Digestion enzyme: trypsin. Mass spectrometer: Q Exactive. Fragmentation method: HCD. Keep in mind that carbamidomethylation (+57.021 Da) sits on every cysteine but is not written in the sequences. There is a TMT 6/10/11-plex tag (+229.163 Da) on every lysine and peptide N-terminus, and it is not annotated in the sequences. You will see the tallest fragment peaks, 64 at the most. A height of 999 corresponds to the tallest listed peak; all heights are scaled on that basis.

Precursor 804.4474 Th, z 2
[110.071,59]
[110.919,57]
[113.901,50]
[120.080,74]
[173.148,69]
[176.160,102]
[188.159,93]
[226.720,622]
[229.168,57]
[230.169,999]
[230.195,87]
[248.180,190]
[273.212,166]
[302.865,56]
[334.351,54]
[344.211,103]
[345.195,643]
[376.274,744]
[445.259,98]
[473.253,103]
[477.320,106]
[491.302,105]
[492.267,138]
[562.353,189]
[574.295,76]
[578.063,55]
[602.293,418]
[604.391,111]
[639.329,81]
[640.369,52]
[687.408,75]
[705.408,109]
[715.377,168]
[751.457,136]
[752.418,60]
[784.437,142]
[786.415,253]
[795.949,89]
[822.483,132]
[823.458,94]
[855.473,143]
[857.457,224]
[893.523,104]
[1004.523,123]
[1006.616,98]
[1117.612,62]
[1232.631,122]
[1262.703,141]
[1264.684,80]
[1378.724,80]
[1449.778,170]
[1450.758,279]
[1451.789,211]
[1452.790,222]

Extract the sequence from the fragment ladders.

Precursor record: m/z 804.4474 | charge 2+ | neutral mass 1606.880 Da.

y series (read from the C-terminus; start 19.018, water plus a proton):
y1 376.274: +357.256 = K(+229.16)
y2 491.302: +115.028 = D
y3 604.391: +113.089 = L/I
y4 751.457: +147.066 = F
y5 822.483: +71.026 = A
y6 893.523: +71.040 = A
y7 1006.616: +113.093 = L/I
y9 1264.684: +258.068 = maybe E + E
The last y ion falls 343.20 short of MH+, which corresponds to N with the terminal +229.16

Here is the b series, read from the N-terminus and starting from a proton (1.007):
b1 344.211: +343.204 = N with the terminal +229.16
b2 473.253: +129.042 = E
b3 602.293: +129.040 = E
b4 715.377: +113.084 = L/I
b5 786.415: +71.038 = A
b6 857.457: +71.042 = A
b7 1004.523: +147.066 = F
b8 1117.612: +113.089 = L/I
b9 1232.631: +115.019 = D
What is left from the last b ion to MH+ less water: 357.25 = K(+229.16)

Result: NEEIAAFLDK, 1606.897 Da (calculated). Note that the steps do not separate L from I.

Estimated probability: 90%
Matched peaks:
120.080,imm(F)
230.169,whole tag
344.211,b1
376.274,y1
445.259,a2
473.253,b2
491.302,y2
574.295,a3
602.293,b3
604.391,y3
715.377,b4
751.457,y4
786.415,b5
795.949,p-NH3 2+
822.483,y5
857.457,b6
893.523,y6
1004.523,b7
1006.616,y7
1117.612,b8
1232.631,b9
1264.684,y9